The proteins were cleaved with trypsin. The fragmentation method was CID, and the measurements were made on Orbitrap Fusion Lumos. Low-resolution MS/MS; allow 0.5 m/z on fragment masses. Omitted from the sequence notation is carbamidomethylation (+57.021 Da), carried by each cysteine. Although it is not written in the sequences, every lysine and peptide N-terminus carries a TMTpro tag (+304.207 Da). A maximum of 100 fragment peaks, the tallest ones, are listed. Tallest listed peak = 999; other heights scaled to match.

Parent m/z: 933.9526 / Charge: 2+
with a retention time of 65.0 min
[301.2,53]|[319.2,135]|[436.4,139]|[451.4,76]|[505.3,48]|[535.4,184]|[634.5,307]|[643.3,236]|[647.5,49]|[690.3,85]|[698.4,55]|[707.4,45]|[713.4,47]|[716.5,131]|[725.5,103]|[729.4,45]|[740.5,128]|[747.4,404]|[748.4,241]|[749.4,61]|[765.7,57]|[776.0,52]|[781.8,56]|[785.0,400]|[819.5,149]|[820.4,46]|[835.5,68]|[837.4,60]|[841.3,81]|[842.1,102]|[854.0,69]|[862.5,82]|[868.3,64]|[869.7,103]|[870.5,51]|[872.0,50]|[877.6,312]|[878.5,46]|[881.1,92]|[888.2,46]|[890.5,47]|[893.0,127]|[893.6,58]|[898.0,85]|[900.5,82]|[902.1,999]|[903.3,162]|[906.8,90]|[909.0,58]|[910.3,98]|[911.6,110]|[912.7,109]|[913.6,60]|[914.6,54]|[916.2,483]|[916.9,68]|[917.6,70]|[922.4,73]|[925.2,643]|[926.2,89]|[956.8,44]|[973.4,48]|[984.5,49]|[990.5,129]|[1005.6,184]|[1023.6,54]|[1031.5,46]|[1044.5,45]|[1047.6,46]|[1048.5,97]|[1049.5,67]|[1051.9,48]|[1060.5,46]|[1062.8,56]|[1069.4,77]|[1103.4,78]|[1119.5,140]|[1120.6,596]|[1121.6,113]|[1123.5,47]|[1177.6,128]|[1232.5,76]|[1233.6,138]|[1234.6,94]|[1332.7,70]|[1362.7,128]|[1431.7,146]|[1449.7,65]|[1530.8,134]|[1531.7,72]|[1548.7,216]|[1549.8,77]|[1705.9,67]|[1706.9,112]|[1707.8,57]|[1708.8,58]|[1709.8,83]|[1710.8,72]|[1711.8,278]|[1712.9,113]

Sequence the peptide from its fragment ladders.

With m/z 933.9526 and charge 2+, the precursor has a neutral mass of 1865.891 Da.

Stepping through the y ions from the C-terminus, beginning from water plus a proton (19.018):
y2 319.2: +300.2 = maybe H + Y, or N + W; order not shown
y(n) 505.3: +186.1 = maybe W, or A + D, or E + G, or S + V; order not shown
y(n) 690.3: +185.0 = maybe A + N, or G + Q; order not shown
y(n) 747.4: +57.1 = G
y(n) 862.5: +115.1 = D
y(n) 990.5: +128.0 = maybe Q, or A + G; order not shown
y(n) 1119.5: +129.0 = E
y(n) 1233.6: +114.1 = N
y(n) 1332.7: +99.1 = V
y(n) 1431.7: +99.0 = V
MH+ - last y ion: 435.2 = M with the terminal +304.21

b-ion ladder, read starting at the N-terminus, from a single proton (1.007):
b1 436.4: +435.4 = M with the terminal +304.21
b2 535.4: +99.0 = V
b3 634.5: +99.1 = V
b5 877.6: +243.1 = maybe D + Q, or E + N, or G + W, or R + S; order not shown
b(n) 1005.6: +128.0 = maybe Q, or A + G; order not shown
b(n) 1120.6: +115.0 = D
b(n) 1177.6: +57.0 = G
b(n) 1362.7: +185.1 = maybe A + N, or G + Q; order not shown
b(n) 1449.7: +87.0 = S
b(n) 1548.7: +99.0 = V
b(n) 1711.8: +163.1 = Y
Mass difference, last b ion to MH+ minus H2O: 137.1 = H

From these steps alone: MVVNE{128.0}DG{185.1}SVYH.

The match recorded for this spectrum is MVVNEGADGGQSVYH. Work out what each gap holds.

Gap 128.0 -> GA (128.059)
Gap 185.1 -> GQ (185.080)
Peptide mass: 1865.890 Da (calculated).

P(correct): 0.99
Ions assigned: [(301.2, "y2-H2O"), (319.2, "y2"), (436.4, "b1"), (505.3, "y4"), (535.4, "b2"), (634.5, "b3"), (690.3, "y6"), (716.5, "y14++"), (729.4, "y7-H2O"), (747.4, "y7"), (862.5, "y8"), (877.6, "b5"), (878.5, "b5 isotope"), (917.6, "b6-NH3"), (925.2, "parent-H2O++"), (973.4, "y10-NH3"), (990.5, "y10"), (1005.6, "b7"), (1119.5, "y11"), (1120.6, "b8"), (1121.6, "b8 isotope"), (1177.6, "b9"), (1233.6, "y12"), (1332.7, "y13"), (1362.7, "b11"), (1431.7, "y14"), (1449.7, "b12"), (1530.8, "b13-H2O"), (1531.7, "b13-H2O isotope"), (1548.7, "b13"), (1549.8, "b13 isotope"), (1711.8, "b14"), (1712.9, "b14 isotope")]